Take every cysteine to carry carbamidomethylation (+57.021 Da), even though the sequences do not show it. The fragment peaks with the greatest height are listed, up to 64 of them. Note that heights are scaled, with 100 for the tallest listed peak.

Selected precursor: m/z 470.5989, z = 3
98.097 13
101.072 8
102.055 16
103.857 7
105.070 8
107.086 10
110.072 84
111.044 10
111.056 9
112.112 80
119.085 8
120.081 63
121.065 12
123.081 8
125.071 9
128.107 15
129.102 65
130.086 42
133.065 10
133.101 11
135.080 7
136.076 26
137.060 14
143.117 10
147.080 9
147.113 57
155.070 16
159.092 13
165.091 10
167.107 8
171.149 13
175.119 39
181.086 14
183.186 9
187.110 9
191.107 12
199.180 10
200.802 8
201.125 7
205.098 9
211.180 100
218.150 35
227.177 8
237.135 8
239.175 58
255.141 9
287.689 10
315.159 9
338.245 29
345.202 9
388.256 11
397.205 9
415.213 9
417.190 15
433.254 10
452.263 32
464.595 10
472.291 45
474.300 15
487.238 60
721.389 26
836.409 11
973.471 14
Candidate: [Delta:H(2)C(2)]-VLVVHDGFEGLAK
Reliability: 0.85
Calculated mass: 1408.7715 Da
Mass error: +2.4 ppm
Cleavages seen: 8 of 12
Residues whose order the peaks leave open: V1-L2, G7-E9, G10-L11
Matched peaks:
98.097 13 a1
101.072 8 n/a
102.055 16 E immonium
103.857 7 n/a
105.070 8 n/a
107.086 10 n/a
110.072 84 H immonium
111.044 10 n/a
111.056 9 n/a
112.112 80 n/a
119.085 8 n/a
120.081 63 F immonium
121.065 12 n/a
123.081 8 n/a
125.071 9 n/a
128.107 15 n/a
129.102 65 y1-H2O
130.086 42 y1-NH3
133.065 10 n/a
133.101 11 n/a
135.080 7 n/a
136.076 26 n/a
137.060 14 n/a
143.117 10 n/a
147.080 9 n/a
147.113 57 y1
155.070 16 n/a
159.092 13 n/a
165.091 10 n/a
167.107 8 n/a
171.149 13 n/a
175.119 39 n/a
181.086 14 n/a
183.186 9 n/a
187.110 9 n/a
191.107 12 n/a
199.180 10 n/a
200.802 8 n/a
201.125 7 y2-NH3
205.098 9 int GF
211.180 100 a2
218.150 35 y2
227.177 8 n/a
237.135 8 int VH
239.175 58 b2
255.141 9 n/a
287.689 10 b5^2+
315.159 9 n/a
338.245 29 b3
345.202 9 b6^2+
388.256 11 y4
397.205 9 n/a
415.213 9 n/a
417.190 15 n/a
433.254 10 n/a
452.263 32 n/a
464.595 10 p-H2O^3+
472.291 45 n/a
474.300 15 n/a
487.238 60 y9^2+
721.389 26 y7
836.409 11 y8
973.471 14 y9

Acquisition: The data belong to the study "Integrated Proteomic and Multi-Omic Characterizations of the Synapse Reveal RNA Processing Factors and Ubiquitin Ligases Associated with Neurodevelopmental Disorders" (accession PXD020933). Species in the dataset: Homo sapiens and Mus musculus. Sample details: strain: hiPSC-derived induced neurons; material: induced neurons; time: 3 weeks; extract: postsynaptic density fraction. Peptides were generated by digestion with trypsin. Instrument: Q Exactive (fragmentation by HCD).